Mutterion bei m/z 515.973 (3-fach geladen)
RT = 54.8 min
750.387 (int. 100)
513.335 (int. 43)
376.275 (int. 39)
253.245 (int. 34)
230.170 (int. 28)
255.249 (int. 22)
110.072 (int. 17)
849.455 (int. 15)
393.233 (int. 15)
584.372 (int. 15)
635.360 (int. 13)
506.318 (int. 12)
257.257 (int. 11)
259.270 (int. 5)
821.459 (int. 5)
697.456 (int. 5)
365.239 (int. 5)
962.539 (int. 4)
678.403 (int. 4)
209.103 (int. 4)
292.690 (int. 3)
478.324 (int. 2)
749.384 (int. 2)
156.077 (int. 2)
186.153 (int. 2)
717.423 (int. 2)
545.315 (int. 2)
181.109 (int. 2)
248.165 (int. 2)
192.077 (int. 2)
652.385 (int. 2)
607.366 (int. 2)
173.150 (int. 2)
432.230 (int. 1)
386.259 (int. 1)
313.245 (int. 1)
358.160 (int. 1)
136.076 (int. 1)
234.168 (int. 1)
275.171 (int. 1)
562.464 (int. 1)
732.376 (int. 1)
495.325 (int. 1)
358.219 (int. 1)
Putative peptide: (+229.16)-YLEDVLAHK(+229.16) 99%
Molecular formula: C66[13C]8H118N14[15N]2O19; Calculated monoisotopic mass: 1544.8968 Da; Matched intensity: 77%; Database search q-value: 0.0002; Observed mass: 1544.897 Da; Residues whose order the peaks leave open: none
Explained peaks: 376.28 = y1 | 513.34 = y2 | 584.37 = y3 | 292.69 = y3++ | 697.46 = y4 | 393.23 = b1 | 506.32 = b2 | 635.36 = b3 | 750.39 = b4 | 849.46 = b5 | 962.54 = b6 | 495.33 = y2-H2O | 732.38 = b4-H2O | 365.24 = a1 | 478.32 = a2 | 607.37 = a3 | 821.46 = a5 | 181.11 = int AH-CO | 209.10 = int AH | 358.16 = int LED | 110.07 = immonium H | 136.08 = immonium Y | 230.17 = whole tag

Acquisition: Source organism: Lathyrus oleraceus subsp. oleraceus. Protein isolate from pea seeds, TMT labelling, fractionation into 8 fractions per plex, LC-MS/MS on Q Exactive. Sample conditions: material: seed protein isolate. Proteins were cut into peptides with trypsin. The data come from Q Exactive.